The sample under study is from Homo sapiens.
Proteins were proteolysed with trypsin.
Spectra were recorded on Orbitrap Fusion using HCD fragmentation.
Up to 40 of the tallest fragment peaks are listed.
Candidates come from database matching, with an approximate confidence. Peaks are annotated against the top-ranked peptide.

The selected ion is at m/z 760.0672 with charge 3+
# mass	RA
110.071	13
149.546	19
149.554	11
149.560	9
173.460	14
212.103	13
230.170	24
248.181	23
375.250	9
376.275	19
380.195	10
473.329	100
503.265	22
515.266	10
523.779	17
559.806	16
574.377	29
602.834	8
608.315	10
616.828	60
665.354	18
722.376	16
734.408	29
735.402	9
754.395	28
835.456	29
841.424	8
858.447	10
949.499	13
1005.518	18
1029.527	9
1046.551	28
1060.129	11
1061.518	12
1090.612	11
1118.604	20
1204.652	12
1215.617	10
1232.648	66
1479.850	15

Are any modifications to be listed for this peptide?
Yes, a TMT 6/10/11-plex tag on the N-terminus, carbamidomethylation on C12 and a TMT 6/10/11-plex tag on K15.

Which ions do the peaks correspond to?
212.103 [internal NP] | 230.170 [cleaved tag] | 376.275 [y1] | 380.195 [b4 2+] | 473.329 [y2] | 503.265 [b6 2+] | 515.266 [y7-NH3 2+] | 523.779 [y7 2+] | 559.806 [b7 2+] | 574.377 [y3] | 608.315 [b8-NH3 2+] | 616.828 [b8 2+] | 665.354 [b9 2+] | 722.376 [b10 2+] | 734.408 [y4] | 754.395 [precursor-NH3 3+] | 835.456 [y5] | 841.424 [b5-NH3] | 858.447 [b5] | 949.499 [y6] | 1005.518 [b6] | 1029.527 [y7-NH3] | 1046.551 [y7] | 1090.612 [a7] | 1118.604 [b7] | 1204.652 [a8] | 1215.617 [b8-NH3] | 1232.648 [b8]

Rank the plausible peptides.
(tmt)-DREEVFLNPNTC(cam)TPK(tmt)
Probability: 99%

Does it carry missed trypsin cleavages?
The number of missed sites is 1: after R2.

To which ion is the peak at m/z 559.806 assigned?
m/z 559.806 is labelled b7 2+, which refers to the first 7 residues (DREEVFL), charge 2+.

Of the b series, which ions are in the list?
b4, b5, b6, b7, b8, b9 and b10.

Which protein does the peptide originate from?
Lipase member I (LIPI, Q6XZB0), residues 444 to 458.